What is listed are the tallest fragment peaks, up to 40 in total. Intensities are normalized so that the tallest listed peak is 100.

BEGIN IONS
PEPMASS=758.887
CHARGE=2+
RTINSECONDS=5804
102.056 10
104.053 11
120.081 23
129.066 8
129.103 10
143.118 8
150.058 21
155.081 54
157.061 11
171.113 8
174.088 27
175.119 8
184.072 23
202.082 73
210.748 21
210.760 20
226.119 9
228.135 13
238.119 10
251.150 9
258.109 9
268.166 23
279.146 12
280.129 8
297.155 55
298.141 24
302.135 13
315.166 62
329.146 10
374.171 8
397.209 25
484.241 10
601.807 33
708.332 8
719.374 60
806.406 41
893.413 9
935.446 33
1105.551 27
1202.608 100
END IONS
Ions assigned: {"y11+": 1202.61, "b2+": 202.08, "b3+": 315.17, "y6+": 719.37, "b3-H2O+": 297.16, "int PG": 155.08, "y7+": 806.41, "y8+": 935.45, "y11++": 601.81, "y10+": 1105.55, "a2+": 174.09, "int PGIE": 397.21, "b3-NH3+": 298.14, "b2-H2O+": 184.07, "immonium F": 120.08, "int IPG": 268.17, "int PGIES": 484.24, "int EQA": 329.15, "y1-H2O+": 129.10, "immonium E": 102.06, "int EQ": 258.11, "int PFE": 374.17, "int GI": 171.11, "int GI-CO": 143.12}
Proposed peptides:
  NSIPGIESPFEQAK: 90%
PTMs: none
Intensity explained: 80%
Backbone bonds with an ion: 6 of 13
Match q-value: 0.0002
Source protein: X-ray repair cross-complementing protein 5 (XRCC5, P13010)
Residues: 22-35
Organism: Homo sapiens
Precursor neutral mass: 1515.759 Da
Termini: one end was not made by the enzyme

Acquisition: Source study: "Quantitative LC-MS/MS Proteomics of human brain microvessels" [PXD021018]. The sample was obtained from Homo sapiens. Sample conditions: material: brain microvessels; extract: tryptic peptides (FASP). Protease for the digest: trypsin. Precursors were fragmented using HCD; instrument: Q Exactive HF.